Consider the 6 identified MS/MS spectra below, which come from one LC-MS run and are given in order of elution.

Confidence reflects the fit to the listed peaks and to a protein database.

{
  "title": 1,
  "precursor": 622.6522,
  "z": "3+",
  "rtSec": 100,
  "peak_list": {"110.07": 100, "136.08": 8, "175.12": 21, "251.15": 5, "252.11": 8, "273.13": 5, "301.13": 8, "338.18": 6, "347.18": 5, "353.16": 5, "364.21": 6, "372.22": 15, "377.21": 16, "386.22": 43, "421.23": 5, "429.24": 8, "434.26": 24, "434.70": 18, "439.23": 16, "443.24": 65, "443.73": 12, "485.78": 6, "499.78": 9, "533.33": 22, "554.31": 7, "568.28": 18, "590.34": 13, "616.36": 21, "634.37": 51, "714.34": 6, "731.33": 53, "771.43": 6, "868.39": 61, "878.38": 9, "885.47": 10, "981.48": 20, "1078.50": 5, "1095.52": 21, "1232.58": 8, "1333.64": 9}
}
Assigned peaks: y1 (175.12), y2 (338.18), y3 (439.23), y4 (568.28), y5 (731.33), y6 (868.39), y6 2+ (434.70), y7 (981.48), y8 (1095.52), y9 (1232.58), y10 (1333.64), b1 (434.26), b2 (533.33), b3 (634.37), b4 (771.43), b4 2+ (386.22), b5 (885.47), b5 2+ (443.24), b6 2+ (499.78), y8-NH3 (1078.50), b3-H2O (616.36), b4-H2O 2+ (377.21), int IH (251.15), int HN (252.11), int HY-CO (273.13), int HY (301.13), int THN (353.16), imm(H) (110.07), imm(Y) (136.08)
Matches: {"(+304.21)-EVTHNIHYETYR": "high"}

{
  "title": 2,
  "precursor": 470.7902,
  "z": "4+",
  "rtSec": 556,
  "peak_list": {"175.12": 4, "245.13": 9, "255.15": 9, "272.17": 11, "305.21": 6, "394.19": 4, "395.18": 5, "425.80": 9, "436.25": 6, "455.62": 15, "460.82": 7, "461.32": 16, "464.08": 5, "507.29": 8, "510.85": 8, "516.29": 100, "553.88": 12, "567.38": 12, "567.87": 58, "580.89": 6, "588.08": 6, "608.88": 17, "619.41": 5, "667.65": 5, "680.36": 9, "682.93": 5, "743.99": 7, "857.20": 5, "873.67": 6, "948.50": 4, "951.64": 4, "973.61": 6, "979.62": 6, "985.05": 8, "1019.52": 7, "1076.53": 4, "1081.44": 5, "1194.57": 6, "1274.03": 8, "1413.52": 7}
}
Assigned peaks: y1 (175.12), y2 (272.17), y4 (516.29), b2 2+ (425.80), b3 2+ (461.32), b4 2+ (510.85), b5 2+ (567.87), b7 2+ (682.93), y2-NH3 (255.15), int PF (245.13), tag ion (305.21)
Matches: {"(+304.21)-K(+304.21)LAVNMVPFPR": "high"}

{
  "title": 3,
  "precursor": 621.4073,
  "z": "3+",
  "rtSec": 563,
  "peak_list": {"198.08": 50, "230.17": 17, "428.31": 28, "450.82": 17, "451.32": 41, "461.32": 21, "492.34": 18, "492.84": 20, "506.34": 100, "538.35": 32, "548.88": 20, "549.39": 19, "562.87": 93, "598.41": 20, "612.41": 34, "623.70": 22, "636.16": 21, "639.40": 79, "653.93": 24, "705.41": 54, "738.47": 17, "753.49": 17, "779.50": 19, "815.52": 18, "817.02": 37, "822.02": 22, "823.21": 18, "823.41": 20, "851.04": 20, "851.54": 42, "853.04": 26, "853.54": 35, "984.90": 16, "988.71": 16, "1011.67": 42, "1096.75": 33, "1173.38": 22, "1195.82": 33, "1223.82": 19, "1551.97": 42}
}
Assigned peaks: y1 (451.32), y2 (538.35), y3 (639.40), y4 (738.47), y5 (851.54), b1 (461.32), b6 (1011.67), b6 2+ (506.34), b7 2+ (562.87), b8 (1223.82), b8 2+ (612.41), b4-NH3 (753.49), b9-H2O 2+ (653.93), a8 (1195.82)
Matches: {"(+304.21)-RPLVLQLVTSK(+304.21)": "high"}

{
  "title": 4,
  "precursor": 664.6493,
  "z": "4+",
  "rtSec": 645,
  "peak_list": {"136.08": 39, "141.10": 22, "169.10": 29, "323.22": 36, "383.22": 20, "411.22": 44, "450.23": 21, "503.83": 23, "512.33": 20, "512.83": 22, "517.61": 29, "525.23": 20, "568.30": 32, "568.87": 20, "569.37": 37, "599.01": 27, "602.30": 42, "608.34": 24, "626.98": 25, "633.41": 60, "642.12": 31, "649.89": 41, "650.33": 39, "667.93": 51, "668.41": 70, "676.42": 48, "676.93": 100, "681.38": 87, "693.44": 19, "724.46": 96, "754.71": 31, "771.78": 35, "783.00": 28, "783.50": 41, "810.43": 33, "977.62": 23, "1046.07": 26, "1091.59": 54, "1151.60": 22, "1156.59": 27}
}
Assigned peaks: y3 (383.22), y5 (568.30), y6 (681.38), y7 (810.43), y10 (1091.59), b4 2+ (512.83), b5 2+ (569.37), b6 2+ (633.41), b7 2+ (676.93), b9 2+ (783.00), b4-H2O 2+ (503.83), b7-H2O 2+ (667.93), b7-NH3 2+ (668.41), b8-H2O 2+ (724.46), int PA-CO (141.10), int PA (169.10), int PALE (411.22), b9 2+ M+1 (783.50)
Matches: {"(+304.21)-K(+304.21)ISSIQSIVPALEIANAHR": "high"}

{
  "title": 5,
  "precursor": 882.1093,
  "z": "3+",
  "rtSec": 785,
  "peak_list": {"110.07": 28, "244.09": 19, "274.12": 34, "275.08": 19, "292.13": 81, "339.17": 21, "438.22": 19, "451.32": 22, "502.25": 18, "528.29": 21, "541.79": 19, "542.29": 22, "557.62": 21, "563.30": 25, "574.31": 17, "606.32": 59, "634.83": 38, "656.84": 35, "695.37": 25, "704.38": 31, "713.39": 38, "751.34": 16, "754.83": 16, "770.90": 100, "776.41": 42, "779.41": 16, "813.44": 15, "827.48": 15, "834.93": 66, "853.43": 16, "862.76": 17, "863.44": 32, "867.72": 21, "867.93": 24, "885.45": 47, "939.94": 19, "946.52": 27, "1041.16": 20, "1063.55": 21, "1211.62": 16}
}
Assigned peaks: y2 (292.13), b2 (563.30), b4 (776.41), b6 (946.52), b7 2+ (542.29), b8 (1211.62), b8 2+ (606.32), b9 2+ (656.84), b10 2+ (713.39), b11 2+ (770.90), b12 2+ (834.93), b13 2+ (885.45), b16 2+ (1063.55), y2-H2O (274.12), b10-H2O 2+ (704.38), int EN (244.09), int NC(+57.02) (275.08), imm(H) (110.07)
Matches: {"(+304.21)-EENVGLHQTLDQTLNELNC(+57.02)I": "high"}

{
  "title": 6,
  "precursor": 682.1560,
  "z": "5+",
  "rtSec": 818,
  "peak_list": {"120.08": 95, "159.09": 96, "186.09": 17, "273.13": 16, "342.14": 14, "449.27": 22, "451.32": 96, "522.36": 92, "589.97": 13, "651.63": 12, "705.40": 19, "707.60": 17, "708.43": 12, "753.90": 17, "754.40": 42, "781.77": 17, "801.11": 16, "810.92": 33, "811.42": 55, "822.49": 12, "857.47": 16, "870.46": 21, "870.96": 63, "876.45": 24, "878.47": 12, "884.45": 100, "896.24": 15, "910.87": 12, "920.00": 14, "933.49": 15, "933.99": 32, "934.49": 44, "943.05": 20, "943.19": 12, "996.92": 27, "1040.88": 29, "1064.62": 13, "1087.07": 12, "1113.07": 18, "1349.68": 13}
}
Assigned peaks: y1 (451.32), y2 (522.36), y3 (708.43), b2 (449.27), b6 (878.47), b11 2+ (753.90), b12 2+ (810.92), b13 2+ (884.45), b14 2+ (933.99), y13-H2O 2+ (811.42), int GQ (186.09), imm(F) (120.08), imm(W) (159.09), b14 2+ M+1 (934.49)
Matches: {"(+304.21)-SGPFGQIFRPDNFVFGQSGAGNNWAK(+304.21)": "fairly high"}

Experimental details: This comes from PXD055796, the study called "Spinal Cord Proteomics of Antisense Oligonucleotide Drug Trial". Biological source: Homo sapiens. The sample: run type: fraction series; material: spinal cord tissue; extract: high-pH reversed-phase peptide fraction; fraction: 54. Enzyme: trypsin. Instrument: Orbitrap Astral (fragmentation by HCD).